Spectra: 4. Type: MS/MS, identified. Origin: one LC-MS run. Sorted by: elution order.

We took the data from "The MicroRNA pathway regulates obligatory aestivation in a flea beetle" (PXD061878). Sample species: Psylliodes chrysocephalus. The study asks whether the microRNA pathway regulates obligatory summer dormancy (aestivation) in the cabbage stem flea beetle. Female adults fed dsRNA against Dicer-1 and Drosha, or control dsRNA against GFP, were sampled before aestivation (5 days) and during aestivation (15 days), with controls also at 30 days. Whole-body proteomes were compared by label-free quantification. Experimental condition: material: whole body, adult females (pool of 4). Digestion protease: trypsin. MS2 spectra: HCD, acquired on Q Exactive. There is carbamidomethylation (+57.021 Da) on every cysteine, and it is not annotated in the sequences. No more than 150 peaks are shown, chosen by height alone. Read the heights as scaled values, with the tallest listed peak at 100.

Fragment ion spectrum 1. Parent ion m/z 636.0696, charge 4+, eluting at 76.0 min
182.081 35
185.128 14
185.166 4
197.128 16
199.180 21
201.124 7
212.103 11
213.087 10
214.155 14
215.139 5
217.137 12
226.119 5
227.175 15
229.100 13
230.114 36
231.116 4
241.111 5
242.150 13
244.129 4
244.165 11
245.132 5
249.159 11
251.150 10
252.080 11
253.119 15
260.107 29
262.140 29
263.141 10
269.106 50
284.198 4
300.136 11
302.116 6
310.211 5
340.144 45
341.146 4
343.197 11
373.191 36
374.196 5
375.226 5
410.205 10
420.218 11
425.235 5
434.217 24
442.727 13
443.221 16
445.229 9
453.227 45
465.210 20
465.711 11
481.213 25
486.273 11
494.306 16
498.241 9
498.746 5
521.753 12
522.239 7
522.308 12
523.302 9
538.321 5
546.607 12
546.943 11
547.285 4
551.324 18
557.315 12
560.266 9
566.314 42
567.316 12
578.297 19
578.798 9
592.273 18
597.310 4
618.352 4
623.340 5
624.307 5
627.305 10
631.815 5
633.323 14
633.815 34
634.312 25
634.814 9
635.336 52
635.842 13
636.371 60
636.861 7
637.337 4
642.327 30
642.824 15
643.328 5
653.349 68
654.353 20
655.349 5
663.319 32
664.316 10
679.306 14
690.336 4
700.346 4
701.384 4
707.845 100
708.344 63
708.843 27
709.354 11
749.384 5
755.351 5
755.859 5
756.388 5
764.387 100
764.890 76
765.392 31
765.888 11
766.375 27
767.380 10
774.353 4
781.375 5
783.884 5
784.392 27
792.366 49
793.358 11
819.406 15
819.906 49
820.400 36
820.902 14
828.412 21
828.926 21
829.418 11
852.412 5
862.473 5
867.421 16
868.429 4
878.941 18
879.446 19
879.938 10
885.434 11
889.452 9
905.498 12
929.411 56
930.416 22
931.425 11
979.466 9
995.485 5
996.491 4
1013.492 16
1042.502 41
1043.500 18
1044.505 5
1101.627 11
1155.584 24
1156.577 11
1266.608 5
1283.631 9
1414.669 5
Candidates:
1. MHALLSMTQLMQILHEAGCIDK with an M+1 precursor, probability 99%
Share of listed intensity explained: 73%
Neutral mass: 2540.249 Da (M+1 peak)
Stretches of unproven order: M1-H2, G18-C19, D21-K22
Assigned peaks: 764.387 -> y(13)^2+; 707.845 -> y(12)^2+; 764.890 -> y(13)^2+ isotope; 653.349 -> b(6); 708.344 -> y(12)^2+ isotope; 929.411 -> y(8); 269.106 -> b(2); 792.366 -> y(7); 819.906 -> y(14)-NH3^2+; 340.144 -> b(3); 453.227 -> b(4); 566.314 -> b(5); 1042.502 -> y(9); 230.114 -> TQ internal; 373.191 -> QLM internal; 820.400 -> y(14)-NH3^2+ isotope; 633.815 -> y(11)-NH3^2+; 663.319 -> y(6); 765.392 -> y(13)^2+ 2nd isotope; 642.327 -> y(11)^2+; 260.107 -> MQ internal; 262.140 -> y(2); 766.375 -> b(7)-H2O; 708.843 -> y(12)^2+ 2nd isotope; 784.392 -> b(7); 634.312 -> y(11)-NH3^2+ isotope; 434.217 -> b(8)-H2O^2+; 1155.584 -> y(10); 930.416 -> y(8) isotope; 828.412 -> y(14)^2+; 199.180 -> LL-CO internal; 465.210 -> y(8)^2+; 654.353 -> b(6) isotope; 578.297 -> y(10)^2+; 879.446 -> y(15)^2+ isotope; 878.941 -> y(15)^2+; 592.273 -> y(5); 1043.500 -> y(9) isotope; 867.421 -> b(8)-H2O; 443.221 -> b(8)^2+; 1013.492 -> b(9); 642.824 -> y(11)^2+ isotope; 819.406 -> y(14)-H2O^2+; 227.175 -> LL internal; 820.902 -> y(14)-NH3^2+ 2nd isotope; 214.155 -> QL-CO internal; 185.128 -> AL internal; 633.323 -> y(11)-H2O^2+; 242.150 -> QL internal; 521.753 -> y(9)^2+; 567.316 -> b(5) isotope; 217.137 -> LM-CO internal; 486.273 -> LMQI internal; 212.103 -> TQ-H2O internal; 885.434 -> b(8); 765.888 -> y(13)^2+ 3rd isotope; 343.197 -> TQL internal; 931.425 -> y(8) 2nd isotope; 465.711 -> y(8)^2+ isotope; 767.380 -> b(7)-H2O isotope; 263.141 -> y(2) isotope; 251.150 -> LH internal; 664.316 -> y(6) isotope; 578.798 -> y(10)^2+ isotope; 979.466 -> y(17)-NH3^2+; 498.241 -> b(9)-H2O^2+; 1283.631 -> y(11); 634.814 -> y(11)-NH3^2+ 2nd isotope; 201.124 -> LS internal; 1414.669 -> y(12); 538.321 -> a(5); 375.226 -> y(3); 425.235 -> a(4); 995.485 -> b(9)-H2O; 374.196 -> QLM internal isotope; 1044.505 -> y(9) 2nd isotope; 756.388 -> a(7); 245.132 -> LM internal; 1266.608 -> y(11)-NH3; 241.111 -> a(2); 643.328 -> y(11)^2+ 2nd isotope; 498.746 -> b(9)-H2O^2+ isotope; 774.353 -> y(7)-H2O; 231.116 -> TQ internal isotope; 996.491 -> b(9)-H2O isotope; 244.129 -> y(2)-H2O; 868.429 -> b(8)-H2O isotope; 341.146 -> b(3) isotope

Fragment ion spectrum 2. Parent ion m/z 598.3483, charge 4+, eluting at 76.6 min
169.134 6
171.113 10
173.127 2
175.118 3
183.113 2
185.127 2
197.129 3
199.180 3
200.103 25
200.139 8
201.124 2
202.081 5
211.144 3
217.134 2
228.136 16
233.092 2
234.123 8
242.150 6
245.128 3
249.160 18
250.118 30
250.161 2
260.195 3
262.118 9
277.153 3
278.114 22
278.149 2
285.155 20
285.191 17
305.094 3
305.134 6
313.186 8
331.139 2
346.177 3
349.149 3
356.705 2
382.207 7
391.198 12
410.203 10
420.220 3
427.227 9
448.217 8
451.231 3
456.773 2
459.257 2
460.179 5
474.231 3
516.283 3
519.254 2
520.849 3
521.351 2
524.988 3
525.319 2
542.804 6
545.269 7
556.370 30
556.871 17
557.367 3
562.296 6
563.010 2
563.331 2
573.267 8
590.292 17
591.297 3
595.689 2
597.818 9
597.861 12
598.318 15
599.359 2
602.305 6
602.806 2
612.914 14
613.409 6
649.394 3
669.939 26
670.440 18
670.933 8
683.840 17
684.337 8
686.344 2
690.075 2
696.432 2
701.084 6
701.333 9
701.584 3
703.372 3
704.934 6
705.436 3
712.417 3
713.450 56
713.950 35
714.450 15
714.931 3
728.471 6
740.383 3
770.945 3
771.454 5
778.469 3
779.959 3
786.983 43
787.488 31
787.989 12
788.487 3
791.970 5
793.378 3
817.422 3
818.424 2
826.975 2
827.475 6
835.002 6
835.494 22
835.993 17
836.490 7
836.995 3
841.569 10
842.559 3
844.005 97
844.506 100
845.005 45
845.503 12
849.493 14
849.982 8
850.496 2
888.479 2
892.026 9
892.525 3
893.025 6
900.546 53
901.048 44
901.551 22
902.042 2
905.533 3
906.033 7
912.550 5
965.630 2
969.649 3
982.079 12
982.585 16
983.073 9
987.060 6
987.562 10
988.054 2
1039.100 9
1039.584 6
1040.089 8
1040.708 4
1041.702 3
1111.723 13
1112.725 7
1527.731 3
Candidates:
1. AAGLNYINFSNIAAKLLRQALK with an M+1 precursor, probability 99%
Share of listed intensity explained: 77%
Neutral mass: 2389.364 Da (M+1 peak)
Stretches of unproven order: A1-G3, L17-A20, L21-K22
Assigned peaks: 844.506 -> y(15)^2+ isotope; 844.005 -> y(15)^2+; 713.450 -> y(13)^2+; 900.546 -> y(16)^2+; 845.005 -> y(15)^2+ 2nd isotope; 901.048 -> y(16)^2+ isotope; 786.983 -> y(14)^2+; 713.950 -> y(13)^2+ isotope; 787.488 -> y(14)^2+ isotope; 250.118 -> NY-CO internal; 556.370 -> y(10)^2+; 669.939 -> y(12)^2+; 200.103 -> b(3); 835.494 -> y(15)-NH3^2+; 901.551 -> y(16)^2+ 2nd isotope; 278.114 -> NY internal; 285.155 -> GLN internal; 249.160 -> YI-CO internal; 670.440 -> y(12)^2+ isotope; 556.871 -> y(10)^2+ isotope; 285.191 -> a(4); 835.993 -> y(15)-NH3^2+ isotope; 590.292 -> b(6); 228.136 -> LN internal; 982.585 -> y(17)^2+ isotope; 714.450 -> y(13)^2+ 2nd isotope; 612.914 -> y(11)^2+; 1111.723 -> y(10); 787.989 -> y(14)^2+ 2nd isotope; 845.503 -> y(15)^2+ 3rd isotope; 982.079 -> y(17)^2+; 391.198 -> LNY internal; 841.569 -> y(7); 171.113 -> GL internal; 410.203 -> b(5)-NH3; 1039.100 -> y(18)^2+; 892.026 -> y(16)-NH3^2+; 427.227 -> b(5); 262.118 -> NF internal; 573.267 -> b(6)-NH3; 234.123 -> NF-CO internal; 448.217 -> GLNY internal; 200.139 -> AK internal; 313.186 -> b(4); 836.490 -> y(15)-NH3^2+ 2nd isotope; 1112.725 -> y(10) isotope; 835.002 -> y(15)-H2O^2+; 704.934 -> y(13)-NH3^2+; 728.471 -> y(6); 242.150 -> AGL internal; 562.296 -> a(6); 202.081 -> SN internal; 1040.708 -> y(9); 520.849 -> y(9)^2+; 524.988 -> y(14)^3+; 349.149 -> NFS internal; 778.469 -> y(14)-NH3^2+; 817.422 -> b(8); 591.297 -> b(6) isotope; 277.153 -> YI internal; 260.195 -> y(2); 703.372 -> b(7); 969.649 -> y(8); 892.525 -> y(16)-NH3^2+ isotope; 836.995 -> y(15)-NH3^2+ 3rd isotope; 788.487 -> y(14)^2+ 3rd isotope; 705.436 -> y(13)-NH3^2+ isotope; 521.351 -> y(9)^2+ isotope; 563.010 -> y(15)^3+; 686.344 -> b(7)-NH3; 525.319 -> y(14)^3+ isotope; 818.424 -> b(8) isotope; 250.161 -> YI-CO internal isotope; 331.139 -> NFS-H2O internal; 185.127 -> IA internal

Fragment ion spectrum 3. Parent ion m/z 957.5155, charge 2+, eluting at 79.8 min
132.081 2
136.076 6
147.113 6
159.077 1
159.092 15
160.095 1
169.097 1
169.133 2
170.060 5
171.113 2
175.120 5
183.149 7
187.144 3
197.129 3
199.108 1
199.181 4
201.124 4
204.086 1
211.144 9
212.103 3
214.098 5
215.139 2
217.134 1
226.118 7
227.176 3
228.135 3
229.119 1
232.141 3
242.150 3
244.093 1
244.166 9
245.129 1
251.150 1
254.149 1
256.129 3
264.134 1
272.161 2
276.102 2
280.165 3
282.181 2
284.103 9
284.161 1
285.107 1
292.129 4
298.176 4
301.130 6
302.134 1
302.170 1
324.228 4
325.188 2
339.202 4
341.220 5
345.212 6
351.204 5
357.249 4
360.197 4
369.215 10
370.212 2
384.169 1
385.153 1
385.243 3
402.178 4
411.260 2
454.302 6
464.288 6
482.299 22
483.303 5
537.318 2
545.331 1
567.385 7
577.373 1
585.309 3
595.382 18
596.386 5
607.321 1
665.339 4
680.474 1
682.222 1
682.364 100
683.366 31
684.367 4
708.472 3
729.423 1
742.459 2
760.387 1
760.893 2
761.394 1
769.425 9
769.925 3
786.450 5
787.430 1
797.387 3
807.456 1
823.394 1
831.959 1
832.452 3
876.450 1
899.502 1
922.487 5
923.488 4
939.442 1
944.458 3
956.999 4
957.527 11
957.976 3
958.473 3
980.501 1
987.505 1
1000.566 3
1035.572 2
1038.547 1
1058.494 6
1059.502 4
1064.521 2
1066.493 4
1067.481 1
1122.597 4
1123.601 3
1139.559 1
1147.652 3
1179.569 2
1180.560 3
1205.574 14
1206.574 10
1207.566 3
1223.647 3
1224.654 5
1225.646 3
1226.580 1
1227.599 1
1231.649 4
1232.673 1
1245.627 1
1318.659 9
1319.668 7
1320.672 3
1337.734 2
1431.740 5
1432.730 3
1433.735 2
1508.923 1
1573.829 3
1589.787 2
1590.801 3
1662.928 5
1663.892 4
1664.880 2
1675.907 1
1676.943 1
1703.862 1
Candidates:
1. IPLSALIFNFDPPQQGR with an M+1 precursor, probability 99%
Share of listed intensity explained: 55%
Neutral mass: 1913.016 Da (M+1 peak)
Stretches of unproven order: I1-P2, P13-Q14
Assigned peaks: 682.364 -> y(6); 683.366 -> y(6) isotope; 482.299 -> b(5); 595.382 -> b(6); 1205.574 -> y(10); 369.215 -> PLSA internal; 1206.574 -> y(10) isotope; 1318.659 -> y(11); 211.144 -> b(2); 1319.668 -> y(11) isotope; 183.149 -> a(2); 226.118 -> PQ internal; 567.385 -> a(6); 1058.494 -> y(9); 454.302 -> a(5); 464.288 -> b(5)-H2O; 596.386 -> b(6) isotope; 483.303 -> b(5) isotope; 1431.740 -> y(12); 175.120 -> y(1); 298.176 -> PLS internal; 684.367 -> y(6) 2nd isotope; 199.181 -> LI-CO internal; 1663.892 -> b(15)-H2O; 665.339 -> y(6)-NH3; 1059.502 -> y(9) isotope; 324.228 -> b(3); 201.124 -> LS internal; 360.197 -> y(3); 797.387 -> y(7); 227.176 -> LI internal; 944.458 -> y(8); 708.472 -> b(7); 585.309 -> y(5); 1590.801 -> y(14) isotope; 1320.672 -> y(11) 2nd isotope; 280.165 -> PLS-H2O internal; 232.141 -> y(2); 385.243 -> LSAL internal; 272.161 -> LSA internal; 1589.787 -> y(14); 411.260 -> b(4); 254.149 -> LSA-H2O internal; 577.373 -> b(6)-H2O; 159.077 -> SA internal; 680.474 -> a(7)

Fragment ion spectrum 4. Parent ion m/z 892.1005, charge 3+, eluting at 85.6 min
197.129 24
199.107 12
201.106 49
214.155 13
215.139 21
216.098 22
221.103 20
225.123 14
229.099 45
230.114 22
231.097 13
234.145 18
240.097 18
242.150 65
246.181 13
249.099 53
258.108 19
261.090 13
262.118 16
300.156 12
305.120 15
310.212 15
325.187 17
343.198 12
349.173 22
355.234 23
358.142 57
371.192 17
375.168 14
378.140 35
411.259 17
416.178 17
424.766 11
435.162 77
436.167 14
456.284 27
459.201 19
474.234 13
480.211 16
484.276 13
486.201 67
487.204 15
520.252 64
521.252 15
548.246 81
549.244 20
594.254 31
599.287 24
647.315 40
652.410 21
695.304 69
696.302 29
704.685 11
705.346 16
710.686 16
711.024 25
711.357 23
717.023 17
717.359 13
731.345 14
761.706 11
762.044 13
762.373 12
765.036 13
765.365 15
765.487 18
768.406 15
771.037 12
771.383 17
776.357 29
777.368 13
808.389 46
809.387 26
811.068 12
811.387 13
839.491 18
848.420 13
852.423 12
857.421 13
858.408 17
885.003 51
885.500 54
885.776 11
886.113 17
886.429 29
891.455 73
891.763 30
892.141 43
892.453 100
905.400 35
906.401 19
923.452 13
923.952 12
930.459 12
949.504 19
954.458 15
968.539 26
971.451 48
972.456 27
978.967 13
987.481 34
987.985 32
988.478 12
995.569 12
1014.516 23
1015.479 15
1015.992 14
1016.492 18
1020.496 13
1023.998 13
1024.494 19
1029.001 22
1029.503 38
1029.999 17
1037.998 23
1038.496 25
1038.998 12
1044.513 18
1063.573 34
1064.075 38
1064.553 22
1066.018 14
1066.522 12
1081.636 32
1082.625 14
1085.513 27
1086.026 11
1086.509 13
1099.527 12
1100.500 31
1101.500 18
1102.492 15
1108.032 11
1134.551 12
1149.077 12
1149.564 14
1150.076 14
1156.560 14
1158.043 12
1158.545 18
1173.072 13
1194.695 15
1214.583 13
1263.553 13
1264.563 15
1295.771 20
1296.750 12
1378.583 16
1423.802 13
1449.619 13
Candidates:
1. LQLTPVITELDADYEYITNMDSK with an M+2 precursor, probability 90%
Share of listed intensity explained: 21%
Neutral mass: 2673.280 Da (M+2 peak)
Stretches of unproven order: L1-Q2, P5-V6, T8-E9, L10-D11, S22-K23
Assigned peaks: 695.304 -> y(6); 242.150 -> b(2); 971.451 -> y(8); 808.389 -> y(7); 1100.500 -> y(9); 594.254 -> y(5); 696.302 -> y(6) isotope; 972.456 -> y(8) isotope; 456.284 -> b(4); 809.387 -> y(7) isotope; 355.234 -> b(3); 349.173 -> y(3); 652.410 -> b(6); 1101.500 -> y(9) isotope; 234.145 -> y(2); 765.487 -> b(7); 325.187 -> QLT-H2O internal; 411.259 -> LTPV internal; 1378.583 -> y(11); 480.211 -> y(4); 1264.563 -> y(10) isotope; 310.212 -> PVI internal; 225.123 -> b(2)-NH3; 1263.553 -> y(10); 1449.619 -> y(12); 214.155 -> a(2); 300.156 -> LDA internal; 343.198 -> QLT internal; 995.569 -> b(9)